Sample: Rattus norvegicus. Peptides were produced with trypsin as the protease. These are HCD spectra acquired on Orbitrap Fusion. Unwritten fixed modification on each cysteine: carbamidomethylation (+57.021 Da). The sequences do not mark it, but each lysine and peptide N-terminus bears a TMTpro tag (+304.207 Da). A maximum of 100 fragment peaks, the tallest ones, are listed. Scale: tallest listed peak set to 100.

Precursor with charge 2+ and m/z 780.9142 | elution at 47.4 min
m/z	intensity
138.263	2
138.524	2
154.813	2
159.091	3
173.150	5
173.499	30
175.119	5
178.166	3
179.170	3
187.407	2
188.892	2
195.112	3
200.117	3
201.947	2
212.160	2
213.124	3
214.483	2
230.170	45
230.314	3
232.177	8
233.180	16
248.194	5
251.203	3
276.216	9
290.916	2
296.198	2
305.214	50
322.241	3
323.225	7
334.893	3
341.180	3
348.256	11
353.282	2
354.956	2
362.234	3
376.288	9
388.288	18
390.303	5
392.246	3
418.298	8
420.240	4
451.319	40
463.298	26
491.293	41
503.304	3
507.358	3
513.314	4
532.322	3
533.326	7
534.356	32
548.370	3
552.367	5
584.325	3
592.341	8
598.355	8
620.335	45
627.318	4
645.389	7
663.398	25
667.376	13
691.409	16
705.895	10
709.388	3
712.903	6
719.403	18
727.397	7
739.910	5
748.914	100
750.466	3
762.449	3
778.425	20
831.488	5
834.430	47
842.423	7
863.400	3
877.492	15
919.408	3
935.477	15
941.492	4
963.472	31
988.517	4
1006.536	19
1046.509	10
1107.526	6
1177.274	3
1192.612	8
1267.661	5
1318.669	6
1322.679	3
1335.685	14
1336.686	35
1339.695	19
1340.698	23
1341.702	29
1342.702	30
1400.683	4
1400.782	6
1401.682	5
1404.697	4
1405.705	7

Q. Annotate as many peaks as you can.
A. 159.091 (imm. W), 305.214 (whole tag), 451.319 (y1), 463.298 (a1), 491.293 (b1), 534.356 (y2-64), 592.341 (a2), 598.355 (y2), 620.335 (b2), 663.398 (y3-64), 691.409 (a3), 709.388 (y3-18), 719.403 (b3), 727.397 (y3), 748.914 (prec-64(2+)), 778.425 (y4-64), 834.430 (b4), 842.423 (y4), 877.492 (y5-64), 935.477 (a5), 941.492 (y5), 963.472 (b5), 1006.536 (y6-64), 1046.509 (b6-64)

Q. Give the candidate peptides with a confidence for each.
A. WEVDEM(ox)K
Match confidence: 99%

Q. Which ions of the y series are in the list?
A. y1, y2, y3, y4 and y5.